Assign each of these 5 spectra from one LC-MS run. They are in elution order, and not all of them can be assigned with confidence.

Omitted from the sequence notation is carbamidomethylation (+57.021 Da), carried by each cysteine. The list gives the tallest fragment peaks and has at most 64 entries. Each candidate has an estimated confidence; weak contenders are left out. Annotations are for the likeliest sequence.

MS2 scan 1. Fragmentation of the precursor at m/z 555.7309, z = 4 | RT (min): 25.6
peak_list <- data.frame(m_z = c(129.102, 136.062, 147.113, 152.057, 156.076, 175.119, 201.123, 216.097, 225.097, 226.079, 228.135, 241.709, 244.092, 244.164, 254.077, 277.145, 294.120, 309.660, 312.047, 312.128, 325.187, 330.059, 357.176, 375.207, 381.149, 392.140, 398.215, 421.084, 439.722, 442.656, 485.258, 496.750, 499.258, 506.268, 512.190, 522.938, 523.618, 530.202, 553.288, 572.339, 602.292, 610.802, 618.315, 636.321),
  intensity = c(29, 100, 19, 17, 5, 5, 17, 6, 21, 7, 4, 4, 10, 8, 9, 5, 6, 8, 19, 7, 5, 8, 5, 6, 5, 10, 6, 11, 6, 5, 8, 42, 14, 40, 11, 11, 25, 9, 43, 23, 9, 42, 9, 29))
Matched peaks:
147.11  y1 +K
398.22  y3 +NH
499.26  y4 +T
636.32  y5 +H
375.21  y6(2+) +I
439.72  y7(2+) +E
496.75  y8(2+) +N
553.29  y9(2+) +I
610.80  y10(2+) +D
530.20  b5
129.10  y1-H2O
618.32  y5-H2O
309.66  y5-H2O(2+)
602.29  y10-NH3(2+)
512.19  b5-H2O
294.12  internal-SHS-H2O
312.13  internal-SHS
357.18  internal-INE
Proposed peptide: MSHSSSS(ph)DTDINEIHTNHK
Match probability: 0.35
Runners-up: MSHSSS(ph)SDTDINEIHTNHK (0.25); MSHS(ph)SSSDTDINEIHTNHK (0.15); MSHSS(ph)SSDTDINEIHTNHK (0.10)
Measured neutral mass: 2218.894 Da

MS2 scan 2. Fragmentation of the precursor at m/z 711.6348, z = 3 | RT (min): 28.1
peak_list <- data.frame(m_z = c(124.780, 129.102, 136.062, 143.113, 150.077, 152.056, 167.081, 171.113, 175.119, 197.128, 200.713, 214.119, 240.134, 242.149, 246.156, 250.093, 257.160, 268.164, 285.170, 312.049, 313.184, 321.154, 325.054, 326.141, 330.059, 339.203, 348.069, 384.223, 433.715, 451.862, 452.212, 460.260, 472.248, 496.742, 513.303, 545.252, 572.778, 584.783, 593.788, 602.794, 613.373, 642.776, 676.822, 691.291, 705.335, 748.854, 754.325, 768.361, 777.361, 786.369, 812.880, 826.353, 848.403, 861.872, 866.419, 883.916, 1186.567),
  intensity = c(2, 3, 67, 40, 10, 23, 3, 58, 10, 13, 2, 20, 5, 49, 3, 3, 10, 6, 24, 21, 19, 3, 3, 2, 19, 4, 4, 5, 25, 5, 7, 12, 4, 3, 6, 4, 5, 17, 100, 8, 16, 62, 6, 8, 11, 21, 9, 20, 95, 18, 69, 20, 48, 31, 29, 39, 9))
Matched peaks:
175.12  y1 +R
460.26  y3 +RE
866.42  y7
433.72  y7(2+)
642.78  y11(2+)
171.11  b2 +VA
242.15  b3 +A
313.18  b4 +A
384.22  b5 +A
848.40  y7-H2O
1186.57  y11-H3PO4
593.79  y11-H3PO4(2+)
754.33  y14-H3PO4(2+)
826.35  y16-H3PO4(2+)
861.87  y17-H3PO4(2+)
214.12  internal-AAA
Proposed peptide: VAAAAGSGPS(ph)PPGS(ph)PGHDRER
Match probability: 0.98
Theoretical neutral mass: 2131.8838 Da | Measured neutral mass: 2131.883 Da

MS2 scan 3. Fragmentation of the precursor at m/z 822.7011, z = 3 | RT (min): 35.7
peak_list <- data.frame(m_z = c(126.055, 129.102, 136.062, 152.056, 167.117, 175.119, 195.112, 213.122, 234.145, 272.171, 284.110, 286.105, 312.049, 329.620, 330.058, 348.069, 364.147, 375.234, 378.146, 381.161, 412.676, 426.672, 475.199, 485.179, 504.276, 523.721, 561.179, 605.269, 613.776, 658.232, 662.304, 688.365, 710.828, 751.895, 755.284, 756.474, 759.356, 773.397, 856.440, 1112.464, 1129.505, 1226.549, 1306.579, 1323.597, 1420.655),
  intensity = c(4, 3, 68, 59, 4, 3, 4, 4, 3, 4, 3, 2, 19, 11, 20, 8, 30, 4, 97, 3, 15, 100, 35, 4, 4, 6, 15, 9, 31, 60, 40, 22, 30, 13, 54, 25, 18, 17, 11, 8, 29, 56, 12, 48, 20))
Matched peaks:
234.15  y2 +SK
1129.51  y10
1226.55  y11 +P
613.78  y11(2+)
1323.60  y12 +P
662.30  y12(2+)
1420.66  y13 +P
710.83  y13(2+)
759.36  y14(2+) +P
561.18  b5
658.23  b6 +P
755.28  b7 +P
129.10  y1-H2O
1112.46  y10-NH3
605.27  y11-NH3(2+)
1306.58  y12-NH3
167.12  internal-PP-CO
195.11  internal-PP
Proposed peptide: MGPDCPPPPPPPPPNNNNNNNSK
Match probability: 0.90
Theoretical neutral mass: 2465.0852 Da | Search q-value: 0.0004 | Measured neutral mass: 2465.081 Da

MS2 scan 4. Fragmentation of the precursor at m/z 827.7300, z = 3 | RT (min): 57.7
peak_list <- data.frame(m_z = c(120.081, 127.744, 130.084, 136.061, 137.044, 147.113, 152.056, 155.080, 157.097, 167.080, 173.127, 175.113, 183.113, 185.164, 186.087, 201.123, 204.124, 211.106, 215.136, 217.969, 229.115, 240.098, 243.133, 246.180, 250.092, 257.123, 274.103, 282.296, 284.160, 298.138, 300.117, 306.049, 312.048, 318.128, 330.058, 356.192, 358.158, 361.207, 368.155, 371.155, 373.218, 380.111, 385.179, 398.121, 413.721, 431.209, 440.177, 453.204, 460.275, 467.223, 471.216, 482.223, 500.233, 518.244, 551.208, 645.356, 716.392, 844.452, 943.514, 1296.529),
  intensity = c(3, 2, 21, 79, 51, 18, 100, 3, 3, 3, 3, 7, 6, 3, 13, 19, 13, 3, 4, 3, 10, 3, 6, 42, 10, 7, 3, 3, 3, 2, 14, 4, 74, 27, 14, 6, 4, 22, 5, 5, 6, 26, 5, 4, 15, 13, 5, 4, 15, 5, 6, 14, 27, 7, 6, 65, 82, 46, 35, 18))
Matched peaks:
147.11  y1 +K
246.18  y2 +V
361.21  y3 +D
460.28  y4 +V
645.36  y6 +GQ
716.39  y7 +A
844.45  y8 +Q
943.51  y9 +V
318.13  b3 +TTD
431.21  b4 +L
518.24  b5 +S
1296.53  b12
130.08  y1-NH3
413.72  y8-H2O(2+)
300.12  b3-H2O
500.23  b5-H2O
173.13  internal-LS-CO
183.11  internal-LS-H2O
186.09  internal-GQ
201.12  internal-LS
215.14  internal-LE-CO
229.12  internal-DL
243.13  internal-LE
257.12  internal-QAG
274.10  internal-SAD
356.19  internal-VQAG
358.16  internal-DLE
371.16  internal-PSAD
385.18  internal-QAGQ
Proposed peptide: TTDLSIQS(ph)PSADLEVQAGQVDVK
Match probability: 0.80
Runners-up: TTDLSIQSPS(ph)ADLEVQAGQVDVK (0.15)
Measured neutral mass: 2480.168 Da

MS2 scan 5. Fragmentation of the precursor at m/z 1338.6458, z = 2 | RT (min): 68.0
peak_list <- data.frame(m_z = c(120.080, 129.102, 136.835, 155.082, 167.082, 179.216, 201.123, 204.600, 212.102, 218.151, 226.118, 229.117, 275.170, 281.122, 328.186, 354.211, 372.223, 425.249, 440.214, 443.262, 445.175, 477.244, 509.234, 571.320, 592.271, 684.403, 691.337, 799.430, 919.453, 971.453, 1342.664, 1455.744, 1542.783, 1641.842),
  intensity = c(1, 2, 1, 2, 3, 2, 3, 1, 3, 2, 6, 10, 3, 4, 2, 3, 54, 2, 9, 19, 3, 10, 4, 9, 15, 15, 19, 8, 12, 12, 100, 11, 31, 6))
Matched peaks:
218.15  y2 +AK
275.17  y3 +G
372.22  y4 +P
443.26  y5 +A
571.32  y6 +Q
684.40  y7 +I
799.43  y8 +D
1342.66  y13
1455.74  y14 +L
1542.78  y15 +S
1641.84  y16 +V
229.12  b2 +VE
328.19  b3 +V
129.10  y1-H2O
354.21  y4-H2O
201.12  a2
155.08  internal-PG
212.10  internal-PN
226.12  internal-APG
440.21  internal-PNLD
445.18  internal-PSME
Proposed peptide: VEVTS(ph)PNLDVSLPSMEVDIQAPGAK
Match probability: 0.80
Runners-up: VEVT(ph)SPNLDVSLPSMEVDIQAPGAK (0.20)
Measured neutral mass: 2675.277 Da

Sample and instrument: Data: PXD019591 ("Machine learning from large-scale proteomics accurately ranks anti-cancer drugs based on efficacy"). The specimen is from Homo sapiens. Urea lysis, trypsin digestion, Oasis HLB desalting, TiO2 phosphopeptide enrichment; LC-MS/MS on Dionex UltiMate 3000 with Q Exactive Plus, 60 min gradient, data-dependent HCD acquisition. Sample conditions: material: cancer cell line. The proteins were cleaved with trypsin. Measured on Q Exactive Plus.